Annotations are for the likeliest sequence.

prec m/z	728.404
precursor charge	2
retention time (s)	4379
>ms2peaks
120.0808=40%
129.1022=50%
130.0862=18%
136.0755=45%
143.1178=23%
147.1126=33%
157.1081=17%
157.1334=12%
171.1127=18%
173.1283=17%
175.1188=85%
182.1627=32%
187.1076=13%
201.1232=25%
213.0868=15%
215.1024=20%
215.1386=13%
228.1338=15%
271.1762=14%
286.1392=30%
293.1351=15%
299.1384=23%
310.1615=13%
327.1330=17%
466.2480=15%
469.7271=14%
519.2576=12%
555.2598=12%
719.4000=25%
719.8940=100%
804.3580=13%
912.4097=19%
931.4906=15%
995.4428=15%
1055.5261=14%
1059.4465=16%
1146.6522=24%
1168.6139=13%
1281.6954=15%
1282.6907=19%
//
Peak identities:
* 136.0755 = imm(Y)
* 143.1178 = int AV-CO
* 157.1081 = y1-H2O
* 171.1127 = int AV
* 175.1188 = y1
* 187.1076 = int VS
* 271.1762 = y2-NH3
* 293.1351 = b2-NH3
* 310.1615 = b2
* 469.7271 = b8-H2O²⁺
* 519.2576 = b9-H2O²⁺
* 719.4000 = p-H2O²⁺
* 719.8940 = p-NH3²⁺
* 1055.5261 = b9
* 1146.6522 = y10
* 1168.6139 = b10
* 1281.6954 = b11
* 1282.6907 = b11 13C
Rank 1: RH[+15.9949]PEYAVSVLLR
P(correct): 40%
Alternatives: none in contention

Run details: The sample is from Homo sapiens. Sample details: strain: LX-2; material: hepatic stellate cell lysate (in vitro labeling); comparison: 10 µM DP-PT probe versus 10 µM DP-PT probe plus 50 µM DP. The proteins had been digested by trypsin. Setup: Q Exactive, HCD.